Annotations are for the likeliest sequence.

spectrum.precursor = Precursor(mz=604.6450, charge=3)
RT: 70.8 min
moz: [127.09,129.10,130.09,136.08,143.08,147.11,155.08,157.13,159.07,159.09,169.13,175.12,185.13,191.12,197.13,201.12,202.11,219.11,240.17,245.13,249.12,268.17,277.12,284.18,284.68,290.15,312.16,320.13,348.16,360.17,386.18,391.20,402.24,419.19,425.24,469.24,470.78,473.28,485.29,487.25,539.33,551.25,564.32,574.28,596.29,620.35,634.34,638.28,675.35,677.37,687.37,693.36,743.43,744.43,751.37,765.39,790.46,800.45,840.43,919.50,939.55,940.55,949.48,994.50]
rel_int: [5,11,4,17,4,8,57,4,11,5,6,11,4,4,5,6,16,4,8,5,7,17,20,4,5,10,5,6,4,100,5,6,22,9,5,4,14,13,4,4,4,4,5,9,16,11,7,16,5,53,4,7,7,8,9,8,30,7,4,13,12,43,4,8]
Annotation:
y1 +K 147.11
y6 634.34
y7 +M 765.39
b6 675.35
y1-H2O 129.10
y1-NH3 130.09
Imm-Y 136.08
Candidate: VNQAYVIATSMSVDVSK (prob. 0.90)
PTMs: none
Chemical formula: C78H130N20O27S
Share of listed intensity explained: 8%
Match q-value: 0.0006
From protein: 60S ribosomal protein L6 (Esi_0055_0025, D7G468)
Order taken from the database: V1-V6, I7-S10, S12-S16
Likely co-fragmented peptide: AAFELGFGAVAR, 2+, precursor 604.83. Ions: b2 143.08, y1 175.12, b3 290.15, b4 419.19, y5 473.28, y6 620.35, y7 677.37, y8 790.46, y9 919.50

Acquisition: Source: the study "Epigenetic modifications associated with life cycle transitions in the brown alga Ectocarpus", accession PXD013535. The sample was taken from Ectocarpus siliculosus. Sample details: strain: Ec32; material: histones from isolated nuclei; extract: acid-extracted histones, SDS-PAGE gel band, protease digest. Peptides were produced with trypsin as the protease. Setup: Q Exactive HF-X, HCD.